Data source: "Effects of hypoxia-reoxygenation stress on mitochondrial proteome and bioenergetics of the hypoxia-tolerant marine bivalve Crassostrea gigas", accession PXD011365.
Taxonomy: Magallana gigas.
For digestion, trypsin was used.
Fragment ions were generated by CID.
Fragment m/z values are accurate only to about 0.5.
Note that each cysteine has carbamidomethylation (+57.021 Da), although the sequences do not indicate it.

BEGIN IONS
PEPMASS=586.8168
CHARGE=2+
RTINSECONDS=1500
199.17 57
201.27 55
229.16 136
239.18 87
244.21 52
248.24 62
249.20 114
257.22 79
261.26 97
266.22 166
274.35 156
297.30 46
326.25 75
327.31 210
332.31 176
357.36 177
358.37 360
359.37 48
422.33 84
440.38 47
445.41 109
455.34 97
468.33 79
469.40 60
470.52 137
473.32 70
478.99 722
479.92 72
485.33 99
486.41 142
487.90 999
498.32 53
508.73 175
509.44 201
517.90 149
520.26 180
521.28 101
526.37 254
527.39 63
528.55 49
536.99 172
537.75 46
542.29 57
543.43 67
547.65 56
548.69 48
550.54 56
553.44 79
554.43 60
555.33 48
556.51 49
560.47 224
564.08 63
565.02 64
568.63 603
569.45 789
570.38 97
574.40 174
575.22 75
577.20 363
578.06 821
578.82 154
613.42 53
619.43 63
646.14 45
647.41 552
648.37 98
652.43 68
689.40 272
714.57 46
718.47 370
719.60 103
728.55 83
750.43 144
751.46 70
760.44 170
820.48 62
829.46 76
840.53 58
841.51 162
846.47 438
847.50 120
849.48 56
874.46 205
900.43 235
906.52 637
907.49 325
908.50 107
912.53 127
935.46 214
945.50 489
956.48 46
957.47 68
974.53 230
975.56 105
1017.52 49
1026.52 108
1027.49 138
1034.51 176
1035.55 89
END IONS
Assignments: {"261.26": "y2", "332.31": "y3", "445.41": "y4", "560.47": "y5", "647.41": "y6", "718.47": "y7", "846.47": "y8", "974.53": "y9", "487.90": "y9^2+", "199.17": "b2", "327.31": "b3", "455.34": "b4", "526.37": "b5", "613.42": "b6", "728.55": "b7", "841.51": "b8", "912.53": "b9", "1026.52": "b10", "244.21": "y2-NH3", "542.29": "y5-H2O", "543.43": "y5-NH3", "829.46": "y8-NH3", "956.48": "y9-H2O", "957.47": "y9-NH3", "509.44": "b5-NH3", "578.06": "p-H2O^2+", "527.39": "b5 13C", "648.37": "y6 13C", "719.60": "y7 13C", "847.50": "y8 13C", "975.56": "y9 13C"}
Call: VVQQASDIANK, firm
Bond coverage: 9 of 10
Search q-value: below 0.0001
Order not fixed by the main ion series: none